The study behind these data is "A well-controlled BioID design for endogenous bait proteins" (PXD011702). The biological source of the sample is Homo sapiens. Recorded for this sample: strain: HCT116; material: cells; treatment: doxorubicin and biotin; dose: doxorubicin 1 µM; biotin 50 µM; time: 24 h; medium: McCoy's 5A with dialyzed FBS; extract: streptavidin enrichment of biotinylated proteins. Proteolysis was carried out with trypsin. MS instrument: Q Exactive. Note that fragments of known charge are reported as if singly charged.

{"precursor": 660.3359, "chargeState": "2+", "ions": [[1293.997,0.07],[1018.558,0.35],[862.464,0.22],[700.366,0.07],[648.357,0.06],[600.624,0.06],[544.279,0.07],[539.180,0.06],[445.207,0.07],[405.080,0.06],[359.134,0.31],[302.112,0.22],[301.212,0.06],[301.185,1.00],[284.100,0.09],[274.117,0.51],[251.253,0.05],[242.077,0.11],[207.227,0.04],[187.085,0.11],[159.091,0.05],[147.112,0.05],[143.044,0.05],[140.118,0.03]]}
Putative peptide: DWGVDVFTVPGK
Conf.: 90%
Close rivals: -
Modifications: none
Calculated monoisotopic mass: 1318.6558 Da
Precursor mass error: +1.1 ppm
Share of listed intensity explained: 74%
Bonds covered: 5 of 11
From protein: Bifunctional ligase/repressor BirA (birA, P06709)
Assigned peaks: y3 (301.19) | a2 (274.12) | y10 (1018.56) | b3 (359.13) | y8 (862.46) | b2 (302.11) | b2-H2O (284.10) | y1 (147.11) | Imm-W (159.09)